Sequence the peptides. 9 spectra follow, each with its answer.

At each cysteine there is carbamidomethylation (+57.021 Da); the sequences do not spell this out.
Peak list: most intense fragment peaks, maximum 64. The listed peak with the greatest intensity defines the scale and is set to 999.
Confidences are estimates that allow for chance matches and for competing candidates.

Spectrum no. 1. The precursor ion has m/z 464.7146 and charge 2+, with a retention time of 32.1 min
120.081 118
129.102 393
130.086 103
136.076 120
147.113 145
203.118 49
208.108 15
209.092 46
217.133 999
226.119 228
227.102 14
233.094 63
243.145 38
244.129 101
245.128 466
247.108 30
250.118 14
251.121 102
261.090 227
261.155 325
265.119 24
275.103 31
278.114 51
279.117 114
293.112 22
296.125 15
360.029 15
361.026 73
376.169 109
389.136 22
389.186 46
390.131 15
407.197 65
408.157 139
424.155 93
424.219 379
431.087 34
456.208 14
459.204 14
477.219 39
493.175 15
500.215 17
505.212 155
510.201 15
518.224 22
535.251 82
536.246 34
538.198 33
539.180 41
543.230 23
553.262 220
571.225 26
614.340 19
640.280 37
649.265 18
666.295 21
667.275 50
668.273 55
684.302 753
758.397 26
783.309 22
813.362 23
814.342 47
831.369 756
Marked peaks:
y1 +K	147.113
y2 +N	261.155
y3 +Y	424.219
y4 +E	553.262
y5 +M	684.302
y6 +F	831.369
b2 +PF	245.128
b3 +M	376.169
b4 +E	505.212
b5 +Y	668.273
y1-H2O	129.102
y1-NH3	130.086
y2-H2O	243.145
y2-NH3	244.129
y3-NH3	407.197
y4-H2O	535.251
y5-H2O	666.295
y5-NH3	667.275
y6-H2O	813.362
y6-NH3	814.342
a2	217.133
a4	477.219
a5	640.280
ME-CO internal	233.094
YN-CO internal	250.118
FM-CO internal	251.121
ME internal	261.090
EY-CO internal	265.119
EY-H2O internal	275.103
YN internal	278.114
FM internal	279.117
EY internal	293.112
FME internal	408.157
MEY internal	424.155
MEYN internal	538.198
FMEY internal	571.225
imm F	120.081
imm Y	136.076
Assignment: PFMEYNK - 0.99
Precursor mass error: -1.5 ppm
Bonds covered: 6 of 6
Neutral mass: 927.415 Da

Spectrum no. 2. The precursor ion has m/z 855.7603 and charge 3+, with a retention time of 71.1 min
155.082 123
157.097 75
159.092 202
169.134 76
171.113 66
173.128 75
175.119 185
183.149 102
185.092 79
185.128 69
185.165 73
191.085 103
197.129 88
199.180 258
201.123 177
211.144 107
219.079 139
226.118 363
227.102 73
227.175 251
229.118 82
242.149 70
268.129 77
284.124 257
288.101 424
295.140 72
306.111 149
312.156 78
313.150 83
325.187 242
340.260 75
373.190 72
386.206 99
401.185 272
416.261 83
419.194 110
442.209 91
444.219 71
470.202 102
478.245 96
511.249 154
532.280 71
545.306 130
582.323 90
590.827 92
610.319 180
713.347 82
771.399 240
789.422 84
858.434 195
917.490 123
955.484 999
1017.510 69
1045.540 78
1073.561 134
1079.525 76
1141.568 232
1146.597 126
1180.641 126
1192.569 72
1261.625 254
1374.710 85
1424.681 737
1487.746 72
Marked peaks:
y1 +R	175.119
y4 +LGA	416.261
y5 +E	545.306
y7 +PE	771.399
y7²⁺	386.206
y8 +S	858.434
y9 +P	955.484
y9²⁺	478.245
y10 +W	1141.568
y19²⁺	1017.510
b2 +SM	219.079
b3 +S	306.111
b4 +L	419.194
b5 +I	532.280
b3-H2O	288.101
b4-H2O	401.185
a2	191.085
PG internal	155.082
SP-CO internal	157.097
VP-CO internal	169.134
LG internal	171.113
SL-CO internal	173.128
IP-CO internal	183.149
SP internal	185.092
VP internal	197.129
LI-CO internal	199.180
SL internal	201.123
IP internal	211.144
PQ internal	226.118
PE internal	227.102
LI internal	227.175
LGA internal	242.149
PGE internal	284.124
SPQ-H2O internal	295.140
SPQ internal	313.150
PQV internal	325.187
PGEW internal	470.202
PTSPQ internal	511.249
PTSPQV internal	610.319
imm W	159.092
Assignment: SMSLIPTSPQVPGEWPSPEELGAR - 0.90
Precursor mass error: +0.4 ppm
Bonds covered: 11 of 23
Neutral mass: 2564.259 Da

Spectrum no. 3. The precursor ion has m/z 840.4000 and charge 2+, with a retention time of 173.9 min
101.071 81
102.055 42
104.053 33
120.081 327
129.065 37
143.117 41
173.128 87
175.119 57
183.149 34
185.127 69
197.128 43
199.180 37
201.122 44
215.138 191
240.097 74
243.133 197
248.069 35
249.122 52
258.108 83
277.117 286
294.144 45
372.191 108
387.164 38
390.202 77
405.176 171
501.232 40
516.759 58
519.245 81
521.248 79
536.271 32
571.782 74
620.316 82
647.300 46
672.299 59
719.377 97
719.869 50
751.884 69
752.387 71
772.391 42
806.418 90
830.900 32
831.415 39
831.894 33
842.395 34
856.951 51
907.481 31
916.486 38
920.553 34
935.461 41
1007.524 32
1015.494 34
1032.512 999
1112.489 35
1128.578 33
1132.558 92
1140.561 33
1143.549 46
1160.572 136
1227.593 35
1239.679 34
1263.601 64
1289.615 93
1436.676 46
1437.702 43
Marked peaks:
y1 +R	175.119
y4 +NTM	521.248
y5 +V	620.316
y6 +V	719.377
y7 +S	806.418
y8 +E	935.461
y9 +P	1032.512
y9²⁺	516.759
y10 +Q	1160.572
y11 +E	1289.615
y12 +F	1436.676
b2 +EI	243.133
b3 +F	390.202
b4 +E	519.245
b5 +Q	647.300
y9-NH3	1015.494
y10-NH3	1143.549
y10-H2O²⁺	571.782
b3-H2O	372.191
b4-H2O	501.232
b10-H2O	1140.561
a1	102.055
a2	215.138
parent-H2O²⁺	830.900
EQ-H2O internal	240.097
FE-CO internal	249.122
EQ internal	258.108
FE internal	277.117
FEQ-H2O internal	387.164
FEQ internal	405.176
imm Q	101.071
imm M	104.053
imm F	120.081
Assignment: EIFEQPESVVNTMR at M+1 - 0.90
Bonds covered: 10 of 13
Neutral mass: 1678.785 Da (M+1 peak)

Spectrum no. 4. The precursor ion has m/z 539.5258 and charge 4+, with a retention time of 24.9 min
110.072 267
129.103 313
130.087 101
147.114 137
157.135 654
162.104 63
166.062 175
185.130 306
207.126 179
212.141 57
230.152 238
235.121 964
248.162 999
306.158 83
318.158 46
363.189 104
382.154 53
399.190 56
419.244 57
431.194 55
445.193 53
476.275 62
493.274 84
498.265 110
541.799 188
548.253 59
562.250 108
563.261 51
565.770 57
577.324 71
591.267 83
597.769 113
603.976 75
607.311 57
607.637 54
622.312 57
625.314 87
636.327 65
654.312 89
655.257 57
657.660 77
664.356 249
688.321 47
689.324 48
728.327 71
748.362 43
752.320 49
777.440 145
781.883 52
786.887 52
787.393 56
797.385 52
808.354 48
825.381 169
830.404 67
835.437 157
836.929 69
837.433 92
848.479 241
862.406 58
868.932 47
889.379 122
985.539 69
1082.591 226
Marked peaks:
y1 +K	147.114
y2 +T	248.162
y3 +D	363.189
y4 +L	476.275
y5 +T	577.324
y6 +S	664.356
y7 +L	777.440
y8 +A	848.479
y9 +H	985.539
y9²⁺	493.274
y10 +P	1082.591
y10²⁺	541.799
y16²⁺	868.932
y17³⁺ +H	625.314
y18³⁺ +P	657.660
b2 +LA	185.130
b4 +PH	419.244
b12²⁺	654.312
y1-H2O	129.103
y1-NH3	130.087
y2-H2O	230.152
y16-CH4SO²⁺	836.929
a2	157.135
PH-CO internal	207.126
PH internal	235.121
APH internal	306.158
PHM[Oxidation] internal	382.154
imm H	110.072
y16-CH4SO²⁺+i	837.433
Assignment: LAPHM[Oxidation]QNAGHPHALSTLDTK - 0.99
Precursor mass error: +4.7 ppm
Bonds covered: 13 of 19
Neutral mass: 2154.074 Da

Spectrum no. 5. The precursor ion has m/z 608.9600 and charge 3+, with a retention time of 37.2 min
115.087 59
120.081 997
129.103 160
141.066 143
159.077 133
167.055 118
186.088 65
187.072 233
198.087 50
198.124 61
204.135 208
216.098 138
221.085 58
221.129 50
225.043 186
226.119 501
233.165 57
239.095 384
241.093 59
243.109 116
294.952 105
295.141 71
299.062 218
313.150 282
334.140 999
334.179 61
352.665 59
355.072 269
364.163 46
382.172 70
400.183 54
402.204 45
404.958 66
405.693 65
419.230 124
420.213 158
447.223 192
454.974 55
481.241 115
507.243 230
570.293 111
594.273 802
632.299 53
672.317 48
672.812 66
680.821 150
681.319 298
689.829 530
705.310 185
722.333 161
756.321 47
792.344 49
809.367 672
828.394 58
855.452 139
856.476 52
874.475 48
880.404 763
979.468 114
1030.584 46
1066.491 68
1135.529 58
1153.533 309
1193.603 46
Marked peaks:
y2 +GK	204.135
y4 +SE	420.213
y5 +S	507.243
y6 +S	594.273
y7 +Q	722.333
y8 +S	809.367
y9 +A	880.404
y10 +V	979.468
y12 +SS	1153.533
y14²⁺ +PQ	689.829
b2 +AD	187.072
b3 +F	334.140
b4 +L	447.223
y1-H2O	129.103
y4-H2O	402.204
y7-NH3	705.310
y7-H2O²⁺	352.665
y8-NH3	792.344
y12-H2O	1135.529
y13-H2O²⁺	632.299
y14-H2O²⁺	680.821
y14-NH3²⁺	681.319
b8-H2O	828.394
a2	159.077
a4	419.230
QS-H2O internal	198.087
PQ-CO internal	198.124
QS internal	216.098
PQ internal	226.119
PQS-H2O internal	295.141
PQS internal	313.150
PQSS internal	400.183
PQSSVA internal	570.293
imm F	120.081
Assignment: ADFLPQSSVASQSSSEGK - 0.99
Precursor mass error: +2.4 ppm
Bonds covered: 12 of 17
Neutral mass: 1823.858 Da

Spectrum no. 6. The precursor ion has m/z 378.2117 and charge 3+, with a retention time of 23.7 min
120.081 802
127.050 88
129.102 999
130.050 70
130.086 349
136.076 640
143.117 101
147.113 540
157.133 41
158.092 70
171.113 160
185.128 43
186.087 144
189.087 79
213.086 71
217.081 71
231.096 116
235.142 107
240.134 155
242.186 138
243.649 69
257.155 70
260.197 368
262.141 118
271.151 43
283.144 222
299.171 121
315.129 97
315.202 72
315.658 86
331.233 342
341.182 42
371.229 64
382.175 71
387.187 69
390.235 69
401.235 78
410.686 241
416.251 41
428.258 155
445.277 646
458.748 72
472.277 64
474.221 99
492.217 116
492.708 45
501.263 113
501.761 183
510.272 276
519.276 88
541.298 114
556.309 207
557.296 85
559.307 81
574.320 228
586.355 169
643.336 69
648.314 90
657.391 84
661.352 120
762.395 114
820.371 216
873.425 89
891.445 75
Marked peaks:
y1 +K	147.113
y2 +L	260.197
y3 +A	331.233
y4 +N	445.277
y5 +E	574.320
y6 +S	661.352
y7 +T	762.395
y8 +E	891.445
y9²⁺ +K	510.272
b2 +LK	242.186
b3 +E	371.229
b4 +T	472.277
b5 +S	559.307
b8 +ENA	873.425
y1-H2O	129.102
y1-NH3	130.086
y5-H2O	556.309
y5-NH3	557.296
y6-H2O	643.336
y9-H2O²⁺	501.263
y9-NH3²⁺	501.761
b5-H2O	541.298
b5-H2O²⁺	271.151
AL-CO internal	157.133
NA-CO internal	158.092
AL internal	185.128
NA internal	186.087
TS internal	189.087
ET-H2O internal	213.086
SE internal	217.081
ET internal	231.096
NAL internal	299.171
ENA internal	315.129
Assignment: LKETSENALK - 0.99
Precursor mass error: -0.2 ppm
Bonds covered: 9 of 9
Neutral mass: 1131.613 Da

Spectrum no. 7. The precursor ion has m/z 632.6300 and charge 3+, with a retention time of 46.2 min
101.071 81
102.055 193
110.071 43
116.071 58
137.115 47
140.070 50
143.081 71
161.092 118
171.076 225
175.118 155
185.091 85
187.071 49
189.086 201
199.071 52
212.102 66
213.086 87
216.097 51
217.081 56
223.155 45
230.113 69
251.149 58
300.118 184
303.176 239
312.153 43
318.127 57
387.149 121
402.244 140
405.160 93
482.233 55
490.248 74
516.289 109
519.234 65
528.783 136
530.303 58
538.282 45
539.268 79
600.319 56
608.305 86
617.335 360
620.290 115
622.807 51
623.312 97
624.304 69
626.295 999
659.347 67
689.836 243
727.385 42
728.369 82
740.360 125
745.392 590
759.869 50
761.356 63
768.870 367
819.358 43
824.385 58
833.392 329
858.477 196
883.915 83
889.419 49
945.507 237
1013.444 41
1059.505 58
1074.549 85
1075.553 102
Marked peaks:
y1 +R	175.118
y3 +GA	303.176
y4 +V	402.244
y5 +Q	530.303
y6 +E	659.347
y10	1059.505
y11²⁺ +R	608.305
y12²⁺ +Y	689.836
y13²⁺ +T	740.360
y14²⁺ +G	768.870
y15²⁺ +E	833.392
y16²⁺ +T	883.915
b2 +QT	230.113
y14-H2O²⁺	759.869
y15-H2O²⁺	824.385
b2-H2O	212.102
b2-NH3	213.086
b7-NH3	819.358
a1	101.071
parent-H2O³⁺	626.295
PS internal	185.091
EG internal	187.071
SE-CO internal	189.086
SE-H2O internal	199.071
SE internal	217.081
EEQ internal	387.149
imm E	102.055
Assignment: QTEGTYRPSSEEQVGAR at M+1 - 0.85 or Q[Deamidated]TEGTYRPSSEEQVGAR - 0.05
Bonds covered: 12 of 16
Neutral mass: 1894.868 Da (M+1 peak)

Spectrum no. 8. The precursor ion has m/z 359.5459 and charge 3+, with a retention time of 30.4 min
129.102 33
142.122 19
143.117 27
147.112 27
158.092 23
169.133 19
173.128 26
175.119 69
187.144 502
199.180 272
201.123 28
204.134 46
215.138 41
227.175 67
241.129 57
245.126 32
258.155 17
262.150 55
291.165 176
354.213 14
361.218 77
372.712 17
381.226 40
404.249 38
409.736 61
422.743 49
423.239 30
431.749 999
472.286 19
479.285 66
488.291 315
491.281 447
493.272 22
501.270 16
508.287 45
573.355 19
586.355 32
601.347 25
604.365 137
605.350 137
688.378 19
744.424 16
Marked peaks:
y1 +R	175.119
y2 +S	262.150
y3 +V	361.218
y6²⁺ +RIM	381.226
y7²⁺ +T	431.749
y8²⁺ +L	488.291
b2 +TL	215.138
b4 +TR	472.286
y1-NH3	158.092
y2-NH3	245.126
y6-NH3	744.424
y6-NH3²⁺	372.712
y7-H2O²⁺	422.743
y7-NH3²⁺	423.239
y8-H2O²⁺	479.285
a2	187.144
TR internal	258.155
Assignment: TLTRIMVSR - 0.99
Precursor mass error: -1.2 ppm
Bonds covered: 7 of 8
Neutral mass: 1075.616 Da

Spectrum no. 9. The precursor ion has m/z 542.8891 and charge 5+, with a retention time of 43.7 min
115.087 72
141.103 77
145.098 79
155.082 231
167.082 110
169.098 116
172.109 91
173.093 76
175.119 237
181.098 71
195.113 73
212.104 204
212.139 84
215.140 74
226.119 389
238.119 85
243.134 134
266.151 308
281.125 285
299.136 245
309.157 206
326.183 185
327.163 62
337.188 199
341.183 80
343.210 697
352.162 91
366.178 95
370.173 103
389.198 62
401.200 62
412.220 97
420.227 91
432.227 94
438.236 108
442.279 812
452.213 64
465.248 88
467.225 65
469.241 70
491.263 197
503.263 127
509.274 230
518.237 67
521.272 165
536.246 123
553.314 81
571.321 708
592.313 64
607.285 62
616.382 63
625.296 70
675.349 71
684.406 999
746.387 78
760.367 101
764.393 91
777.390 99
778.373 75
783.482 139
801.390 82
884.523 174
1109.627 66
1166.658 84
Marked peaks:
y1 +R	175.119
y3 +PA	343.210
y3²⁺	172.109
y4 +V	442.279
y5 +E	571.321
y6 +L	684.406
y8 +TV	884.523
y10 +PQ	1109.627
y11 +G	1166.658
b2 +AT	173.093
b4 +AP	341.183
b5 +P	438.236
b6 +A	509.274
b9 +PSA	764.393
y3-NH3	326.183
y5-H2O	553.314
b2-H2O	155.082
b3-H2O	226.119
b5-H2O	420.227
b6-H2O	491.263
b8-H2O	675.349
b9-H2O	746.387
a2	145.098
AP-CO internal	141.103
AP internal	169.098
PP internal	195.113
PN internal	212.104
LE-CO internal	215.140
LE internal	243.134
APP internal	266.151
PNS-H2O internal	281.125
PNS internal	299.136
APPA internal	337.188
SAPN internal	370.173
PSNL internal	412.220
PSAPN internal	467.225
PSNLG internal	469.241
PPAPSA internal	521.272
Assignment: ATAPPAPSAPNSAPSNLGPQTVLEVPAR - 0.99
Precursor mass error: +0.2 ppm
Bonds covered: 13 of 27
Neutral mass: 2709.409 Da

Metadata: The sample was prepared from Homo sapiens. The enzyme used for digestion was trypsin. The fragmentation method was HCD.